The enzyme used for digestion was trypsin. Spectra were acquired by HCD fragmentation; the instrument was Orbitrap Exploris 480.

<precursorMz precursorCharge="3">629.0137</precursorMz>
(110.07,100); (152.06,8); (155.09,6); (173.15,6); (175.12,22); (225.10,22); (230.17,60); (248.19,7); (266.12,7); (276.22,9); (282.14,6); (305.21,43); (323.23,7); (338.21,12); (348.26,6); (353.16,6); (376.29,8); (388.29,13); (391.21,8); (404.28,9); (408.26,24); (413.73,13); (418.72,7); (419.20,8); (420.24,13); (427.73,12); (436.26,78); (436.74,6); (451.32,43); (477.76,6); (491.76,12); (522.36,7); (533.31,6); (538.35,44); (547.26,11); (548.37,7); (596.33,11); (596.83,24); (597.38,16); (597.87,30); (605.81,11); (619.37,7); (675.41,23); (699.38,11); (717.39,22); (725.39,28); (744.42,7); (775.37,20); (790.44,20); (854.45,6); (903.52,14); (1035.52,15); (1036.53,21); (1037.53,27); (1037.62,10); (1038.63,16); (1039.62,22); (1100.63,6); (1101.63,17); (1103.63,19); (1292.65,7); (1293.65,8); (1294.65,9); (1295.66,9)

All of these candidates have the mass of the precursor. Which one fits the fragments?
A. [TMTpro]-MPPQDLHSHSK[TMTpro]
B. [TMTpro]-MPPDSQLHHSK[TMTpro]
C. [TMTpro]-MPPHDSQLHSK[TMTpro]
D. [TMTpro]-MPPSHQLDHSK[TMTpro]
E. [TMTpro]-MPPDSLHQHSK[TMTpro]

Answer D: [TMTpro]-MPPSHQLDHSK[TMTpro]. Matched b and y fragment ions: 8 for A, 8 for B, 8 for C, 14 for D and 8 for E.

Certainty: very strong
Fragment ions:
imm(H) 110.07
internal SH 225.10
internal HQ 266.12
internal PPS 282.14
tag ion 305.21
y3++ 338.21
internal SHQ 353.16
a1 408.26
b5-H2O++ 418.72
internal PPSH 419.20
b5++ 427.73
b1 436.26
y1 451.32
b6++ 491.76
b2 533.31
y2 538.35
internal PPSHQ 547.26
b8++ 605.81
y3 675.41
b4-H2O 699.38
b4 717.39
y10++ 725.39
y4 790.44
b5 854.45
y5 903.52